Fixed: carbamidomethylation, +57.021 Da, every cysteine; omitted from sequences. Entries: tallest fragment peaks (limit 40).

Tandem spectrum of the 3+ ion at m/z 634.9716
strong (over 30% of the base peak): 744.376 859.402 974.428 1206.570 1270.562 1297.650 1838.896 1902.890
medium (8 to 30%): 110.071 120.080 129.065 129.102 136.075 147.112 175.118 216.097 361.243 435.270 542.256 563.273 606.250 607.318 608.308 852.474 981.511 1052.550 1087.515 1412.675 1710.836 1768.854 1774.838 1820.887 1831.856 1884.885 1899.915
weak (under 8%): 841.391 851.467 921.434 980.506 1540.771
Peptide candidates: {"AGSM[Oxidation]KDPLLDDHGDFIR": "99%"}
Modified residues: oxidation on M4
Formula: C81H127N23O28S
Theoretical neutral mass: 1901.8942 Da
Error: -0.6 ppm
Matched intensity: 53%
Bonds covered: 13 of 16
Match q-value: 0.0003
Protein match: Unconventional myosin-VI (MYO6, Q9UM54)
Position in protein: 303-319
Protein's organism: Homo sapiens
Residues the ladder does not order: P7-L8, G13-D14, F15-I16
Fragment assignments: {"175.118": "y1+", "435.270": "y3+", "607.318": "y5+", "744.376": "y6+", "859.402": "y7+", "974.428": "y8+", "1087.515": "y9+", "1297.650": "y11+", "1412.675": "y12+", "1540.771": "y13+", "563.273": "y14+++", "1774.838": "y15+", "1831.856": "y16+", "129.065": "b2+", "216.097": "b3+", "606.250": "b6+", "841.391": "y7-H2O+", "1710.836": "y15-CH4SO+", "542.256": "b6-CH4SO+", "980.506": "b10-CH4SO+", "1902.890": "precursor+", "110.071": "Imm-H", "120.080": "Imm-F"}

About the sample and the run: Biological source: Homo sapiens. The digesting enzyme was trypsin. Acquisition instrument: Q Exactive. The peak lists were processed by MaxQuant, which moves fragments of known charge to their 1+ m/z.